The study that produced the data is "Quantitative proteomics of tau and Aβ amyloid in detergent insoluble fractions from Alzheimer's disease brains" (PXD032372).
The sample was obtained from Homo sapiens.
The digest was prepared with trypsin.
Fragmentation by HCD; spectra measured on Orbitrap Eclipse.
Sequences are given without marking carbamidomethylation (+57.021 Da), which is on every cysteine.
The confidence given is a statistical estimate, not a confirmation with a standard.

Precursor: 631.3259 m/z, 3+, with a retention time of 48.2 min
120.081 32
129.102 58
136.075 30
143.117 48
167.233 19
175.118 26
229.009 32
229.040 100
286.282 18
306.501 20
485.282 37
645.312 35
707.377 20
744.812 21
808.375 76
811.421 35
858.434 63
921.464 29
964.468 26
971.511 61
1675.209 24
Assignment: KAVSEQSGAIIYCPVNR, probability 0.90
Modifications: only the fixed ones
Elemental formula: C81H134N24O26S
Error: -3.3 ppm
Explained intensity: 44%
Backbone bonds with an ion: 6 of 16
Source protein: SH2 domain-containing protein 3C (SH2D3C, Q8N5H7)
Neutral mass: 1890.956 Da
Order not fixed by the main ion series: K1-A9, P14-N16
Assigned peaks: 136.075 imm(Y), 175.118 y1, 485.282 y4, 645.312 y5, 808.375 y6, 858.434 b9, 921.464 y7, 971.511 b10